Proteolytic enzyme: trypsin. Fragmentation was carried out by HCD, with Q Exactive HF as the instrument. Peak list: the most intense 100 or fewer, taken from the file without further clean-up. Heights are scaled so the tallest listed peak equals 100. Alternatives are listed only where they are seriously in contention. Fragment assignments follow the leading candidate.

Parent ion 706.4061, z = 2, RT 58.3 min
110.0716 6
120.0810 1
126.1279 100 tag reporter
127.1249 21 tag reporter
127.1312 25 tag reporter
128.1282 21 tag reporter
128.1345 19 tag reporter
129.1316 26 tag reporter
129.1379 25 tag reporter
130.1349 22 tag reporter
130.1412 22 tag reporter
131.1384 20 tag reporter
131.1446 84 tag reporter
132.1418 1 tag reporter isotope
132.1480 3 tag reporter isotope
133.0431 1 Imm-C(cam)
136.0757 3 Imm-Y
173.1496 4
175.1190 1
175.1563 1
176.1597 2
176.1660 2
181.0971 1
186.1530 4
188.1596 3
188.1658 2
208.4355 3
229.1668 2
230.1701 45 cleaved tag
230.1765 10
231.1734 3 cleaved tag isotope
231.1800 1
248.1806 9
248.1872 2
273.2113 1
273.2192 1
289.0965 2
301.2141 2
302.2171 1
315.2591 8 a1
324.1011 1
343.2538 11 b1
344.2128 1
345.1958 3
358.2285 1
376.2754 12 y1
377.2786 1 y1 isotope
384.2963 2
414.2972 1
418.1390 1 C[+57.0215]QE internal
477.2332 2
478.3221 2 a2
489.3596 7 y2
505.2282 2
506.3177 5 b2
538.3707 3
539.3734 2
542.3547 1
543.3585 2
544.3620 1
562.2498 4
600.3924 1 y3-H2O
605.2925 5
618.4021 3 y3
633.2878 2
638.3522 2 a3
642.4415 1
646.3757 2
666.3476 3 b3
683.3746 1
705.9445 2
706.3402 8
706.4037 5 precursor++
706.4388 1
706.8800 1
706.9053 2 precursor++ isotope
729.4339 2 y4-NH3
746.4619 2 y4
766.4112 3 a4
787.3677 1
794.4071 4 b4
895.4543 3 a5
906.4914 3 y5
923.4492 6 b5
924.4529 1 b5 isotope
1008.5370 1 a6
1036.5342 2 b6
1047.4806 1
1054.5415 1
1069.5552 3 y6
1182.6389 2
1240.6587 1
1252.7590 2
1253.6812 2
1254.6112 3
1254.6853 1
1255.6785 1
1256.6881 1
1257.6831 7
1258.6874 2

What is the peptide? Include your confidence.
- [+229.1629]-LYC[+57.0215]QELK[+229.1629] (prob. 99%)

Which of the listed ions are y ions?
y1, y2, y3, y4, y5 and y6.

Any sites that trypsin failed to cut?
The peptide contains none.

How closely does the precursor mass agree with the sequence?
theoretical_mz=706.4046; error=+2.1 ppm.

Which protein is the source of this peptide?
Guanine nucleotide-binding protein-like 3 (GNL3, Q9BVP2), residues 129 to 135.